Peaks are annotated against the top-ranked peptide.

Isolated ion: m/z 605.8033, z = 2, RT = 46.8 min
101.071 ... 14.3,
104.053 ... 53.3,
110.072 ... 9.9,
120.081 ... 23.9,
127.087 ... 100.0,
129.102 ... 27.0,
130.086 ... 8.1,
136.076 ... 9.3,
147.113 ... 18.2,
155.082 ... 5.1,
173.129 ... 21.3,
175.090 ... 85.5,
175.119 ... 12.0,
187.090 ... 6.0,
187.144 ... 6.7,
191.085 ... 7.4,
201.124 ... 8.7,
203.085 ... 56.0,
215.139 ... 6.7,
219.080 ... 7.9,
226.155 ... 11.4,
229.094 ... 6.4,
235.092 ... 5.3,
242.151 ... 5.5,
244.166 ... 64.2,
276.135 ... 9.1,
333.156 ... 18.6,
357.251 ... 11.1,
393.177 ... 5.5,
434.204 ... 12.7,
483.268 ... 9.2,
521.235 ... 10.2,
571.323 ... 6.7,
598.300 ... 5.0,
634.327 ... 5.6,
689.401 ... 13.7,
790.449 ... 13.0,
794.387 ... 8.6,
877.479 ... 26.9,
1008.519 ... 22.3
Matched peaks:
- 147.113: y1
- 244.166: y2
- 357.251: y3
- 689.401: y6
- 790.449: y7
- 877.479: y8
- 1008.519: y9
- 203.085: b2
- 129.102: y1-H2O
- 130.086: y1-NH3
- 226.155: y2-H2O
- 175.090: a2
- 191.085: internal MS-CO
- 219.080: internal MS
- 242.151: internal QI
- 276.135: internal FQ
- 333.156: internal GFQ
- 393.177: internal STGF
- 434.204: internal TGFQ
- 101.071: immonium Q
- 104.053: immonium M
- 120.081: immonium F
Best match: AMMSTGFQIPK - 99%
PTMs: none; Theoretical neutral mass: 1209.5886 Da; Precursor mass error: +2.8 ppm; Explained intensity: 68%; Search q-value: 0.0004; Precursor neutral mass: 1209.592 Da; Residues the ladder does not order: A1-M2, G6-Q8

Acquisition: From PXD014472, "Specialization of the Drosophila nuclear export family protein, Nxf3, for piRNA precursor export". Organism of origin: Drosophila melanogaster. The study asks how piRNA precursors from dual-strand clusters in Drosophila ovaries are exported from the nucleus, and identifies Bootlegger and Nxf3 as required factors. Nxf3 was immunoprecipitated from wild-type ovaries and its co-purifying proteins were identified by mass spectrometry. Sample details: strain: w1118; material: ovary; genotype: wild type (control); time: 3-5 days old; treatment: Nxf3 immunoprecipitation; extract: anti-Nxf3 immunoprecipitate, on-bead trypsin digest. Enzyme used for proteolysis: trypsin. Acquired on Q Exactive HF with HCD.